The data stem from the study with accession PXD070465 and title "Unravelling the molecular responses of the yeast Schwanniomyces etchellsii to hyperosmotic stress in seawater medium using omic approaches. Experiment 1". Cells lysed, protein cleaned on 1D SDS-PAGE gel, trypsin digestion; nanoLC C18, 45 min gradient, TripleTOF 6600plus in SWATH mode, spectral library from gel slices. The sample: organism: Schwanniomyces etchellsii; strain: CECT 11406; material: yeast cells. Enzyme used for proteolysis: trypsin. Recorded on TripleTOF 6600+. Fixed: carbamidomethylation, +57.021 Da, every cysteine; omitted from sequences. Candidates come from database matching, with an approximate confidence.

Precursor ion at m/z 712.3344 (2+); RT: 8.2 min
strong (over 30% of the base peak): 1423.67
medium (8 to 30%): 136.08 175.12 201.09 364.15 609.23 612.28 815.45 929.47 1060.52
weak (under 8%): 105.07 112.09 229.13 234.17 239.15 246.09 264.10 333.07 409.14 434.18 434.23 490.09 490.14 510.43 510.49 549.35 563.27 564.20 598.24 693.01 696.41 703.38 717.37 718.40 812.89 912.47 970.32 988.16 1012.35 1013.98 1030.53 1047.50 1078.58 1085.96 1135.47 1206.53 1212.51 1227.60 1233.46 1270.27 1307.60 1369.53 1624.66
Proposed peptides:
- AEYMNPGGSVKDR (very likely)
PTMs: none
Monoisotopic mass: 1422.6562 Da
Error: -1.3 ppm
Intensity explained: 61%
Cleavages seen: 5 of 12
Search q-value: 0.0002
Ions assigned: 112.09 is imm(R-NH3), 136.08 is imm(Y), 175.12 is y1+, 201.09 is b2+, 364.15 is b3+, 609.23 is b5+, 612.28 is y11++, 815.45 is y8+, 912.47 is y9-NH3+, 929.47 is y9+, 1060.52 is y10+, 1423.67 is parent+